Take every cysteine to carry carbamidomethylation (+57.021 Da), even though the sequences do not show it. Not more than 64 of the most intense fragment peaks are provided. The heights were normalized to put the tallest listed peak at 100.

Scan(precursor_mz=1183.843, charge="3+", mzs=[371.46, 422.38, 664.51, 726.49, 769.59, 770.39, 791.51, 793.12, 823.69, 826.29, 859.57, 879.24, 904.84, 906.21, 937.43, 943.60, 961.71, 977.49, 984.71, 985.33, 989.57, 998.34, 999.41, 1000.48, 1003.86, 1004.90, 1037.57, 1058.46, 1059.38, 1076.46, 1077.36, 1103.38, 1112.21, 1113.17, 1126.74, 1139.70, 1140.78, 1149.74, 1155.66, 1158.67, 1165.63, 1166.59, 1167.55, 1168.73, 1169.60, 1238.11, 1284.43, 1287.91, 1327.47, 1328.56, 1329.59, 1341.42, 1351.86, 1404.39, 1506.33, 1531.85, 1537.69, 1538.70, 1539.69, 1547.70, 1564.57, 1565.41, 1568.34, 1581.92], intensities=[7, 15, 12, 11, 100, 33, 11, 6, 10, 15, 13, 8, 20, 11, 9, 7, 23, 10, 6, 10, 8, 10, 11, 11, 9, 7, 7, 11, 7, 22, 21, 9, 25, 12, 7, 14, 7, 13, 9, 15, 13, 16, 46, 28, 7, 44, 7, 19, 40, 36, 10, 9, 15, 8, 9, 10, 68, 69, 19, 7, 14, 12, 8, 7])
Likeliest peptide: CGDGQTTEQVGTDTMTGCIPICPAGEEYVSTSK
Reliability: good
Modifications: only the fixed ones
Molecular formula: C143H229N39O58S4
Theoretical neutral mass: 3548.5052 Da
Share of listed intensity explained: 51%
Bonds covered: 9 of 32
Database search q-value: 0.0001
Measured neutral mass: 3548.507 Da
Residues whose order the peaks leave open: C1-Q9, G11-T12, D13-M15, T16-G17, C18-I19, P20-I21, P23-A24, G25-K33
Fragment assignments: 664.51 = y12²⁺, 769.59 = y14²⁺, 791.51 = b15²⁺, 906.21 = y16²⁺, 977.49 = b9, 985.33 = y18²⁺, 999.41 = y9, 1058.46 = b10-H2O, 1076.46 = b10, 1112.21 = b21²⁺, 1149.74 = y21-H2O²⁺, 1158.67 = y21²⁺, 1167.55 = y11, 1168.73 = y11 iso1, 1327.47 = y12, 1328.56 = y12 iso1, 1506.33 = b28-H2O²⁺, 1537.69 = y14, 1538.70 = y14 iso1, 1564.57 = b15-NH3 or b29²⁺

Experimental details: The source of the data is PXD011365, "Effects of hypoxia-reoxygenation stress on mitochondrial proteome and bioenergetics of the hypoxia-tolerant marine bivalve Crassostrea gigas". The material is from Magallana gigas. Conditions of this sample: material: gill mitochondria; extract: phosphoprotein-enriched mitochondrial proteins. Protease used: trypsin. The fragment scans are low resolution (about ±0.5 m/z).